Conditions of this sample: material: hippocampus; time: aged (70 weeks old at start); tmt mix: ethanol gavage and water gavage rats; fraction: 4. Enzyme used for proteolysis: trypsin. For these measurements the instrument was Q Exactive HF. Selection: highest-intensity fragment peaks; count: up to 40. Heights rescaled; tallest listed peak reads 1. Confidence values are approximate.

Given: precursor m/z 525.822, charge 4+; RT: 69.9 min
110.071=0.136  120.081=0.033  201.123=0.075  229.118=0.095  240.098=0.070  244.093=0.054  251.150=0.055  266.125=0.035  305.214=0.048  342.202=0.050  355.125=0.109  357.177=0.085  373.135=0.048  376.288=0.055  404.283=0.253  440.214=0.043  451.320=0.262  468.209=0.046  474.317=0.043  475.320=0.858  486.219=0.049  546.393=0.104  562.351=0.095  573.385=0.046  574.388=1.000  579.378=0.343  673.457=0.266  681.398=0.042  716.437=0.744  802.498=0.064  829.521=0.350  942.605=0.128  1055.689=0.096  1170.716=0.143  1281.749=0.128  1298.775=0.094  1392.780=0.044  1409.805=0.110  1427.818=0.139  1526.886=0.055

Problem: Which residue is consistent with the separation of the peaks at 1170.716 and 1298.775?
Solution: That is a gap of 128.059, so it matches glutamine (Q) (residue mass 128.059).

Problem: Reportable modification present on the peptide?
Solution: Yes, modified as follows: a TMTpro tag on the N-terminus and a TMTpro tag on K13.

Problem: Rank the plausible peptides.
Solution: [+304.2071]-VAVVEQDLIIHQK[+304.2071] (confident)

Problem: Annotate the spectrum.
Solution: 451.320 (y1) | 579.378 (y2) | 716.437 (y3) | 829.521 (y4) | 942.605 (y5) | 1055.689 (y6) | 1170.716 (y7) | 1298.775 (y8) | 1427.818 (y9) | 1526.886 (y10) | 404.283 (b1) | 475.320 (b2) | 574.388 (b3) | 673.457 (b4) | 802.498 (b5) | 562.351 (y2-NH3) | 1281.749 (y8-NH3) | 1409.805 (y9-H2O) | 376.288 (a1) | 546.393 (a3) | 201.123 (internal VE-CO) | 229.118 (internal VE) | 244.093 (internal QD) | 251.150 (internal IH) | 266.125 (internal HQ) | 342.202 (internal DLI) | 355.125 (internal EQD-H2O) | 357.177 (internal VEQ) | 373.135 (internal EQD) | 486.219 (internal EQDL) | 110.071 (imm H) | 305.214 (whole tag)

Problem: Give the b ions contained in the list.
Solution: b1, b2, b3, b4 and b5.

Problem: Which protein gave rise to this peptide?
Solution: Microtubule-associated protein 1A (Map1a, P34926), residues 1346 to 1358; the same sequence is also encoded elsewhere (other genes: 2).